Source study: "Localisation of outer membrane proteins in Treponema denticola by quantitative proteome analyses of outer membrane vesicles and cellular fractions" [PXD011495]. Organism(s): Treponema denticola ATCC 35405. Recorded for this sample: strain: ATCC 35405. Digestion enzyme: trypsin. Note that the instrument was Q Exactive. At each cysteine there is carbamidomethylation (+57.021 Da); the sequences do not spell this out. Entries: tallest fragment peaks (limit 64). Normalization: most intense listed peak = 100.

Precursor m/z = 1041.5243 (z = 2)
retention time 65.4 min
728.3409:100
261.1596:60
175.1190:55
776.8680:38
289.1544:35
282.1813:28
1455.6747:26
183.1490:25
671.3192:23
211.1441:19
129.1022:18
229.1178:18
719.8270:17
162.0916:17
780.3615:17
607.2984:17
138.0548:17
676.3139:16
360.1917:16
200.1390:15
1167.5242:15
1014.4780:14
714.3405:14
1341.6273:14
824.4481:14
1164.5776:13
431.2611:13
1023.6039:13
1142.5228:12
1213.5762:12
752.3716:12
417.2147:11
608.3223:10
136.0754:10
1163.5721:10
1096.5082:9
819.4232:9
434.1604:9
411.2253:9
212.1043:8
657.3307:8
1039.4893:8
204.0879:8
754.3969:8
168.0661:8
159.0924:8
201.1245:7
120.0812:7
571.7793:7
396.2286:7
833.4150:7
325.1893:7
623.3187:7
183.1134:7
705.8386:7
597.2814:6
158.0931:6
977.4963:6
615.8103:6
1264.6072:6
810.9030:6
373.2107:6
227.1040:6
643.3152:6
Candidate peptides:
1. [+26.0157]-VYAGPEHPHQAQNPIAVEV, probability 0.90
Modifications: an acetaldehyde adduct on the N-terminus
Calculated monoisotopic mass: 2081.0330 Da
Explained intensity: 60%
Cleavages seen: 12 of 18
From protein: Large ribosomal subunit protein uL13 (rplM, Q73PE7)
Protein's organism: Treponema denticola
Measured neutral mass: 2081.034 Da
Fragment ions: {"b13++": 728.3409, "a2": 261.1596, "b14++": 776.8680, "b2": 289.1544, "int. PIA": 282.1813, "b13": 1455.6747, "int. PI-CO": 183.1490, "b12++": 671.3192, "int. PI": 211.1441, "y2-H2O": 229.1178, "b13-NH3++": 719.8270, "b7": 780.3615, "b11++": 607.2984, "int. PHQAQN": 676.3139, "b3": 360.1917, "b9": 1014.4780, "b12": 1341.6273, "b10": 1142.5228, "b11": 1213.5762, "a7": 752.3716, "b4": 417.2147, "imm Y": 136.0754, "int. NP": 212.1043, "b10++": 571.7793, "b15++": 833.4150, "int. NPI": 325.1893, "int. PE": 227.1040, "b6": 643.3152}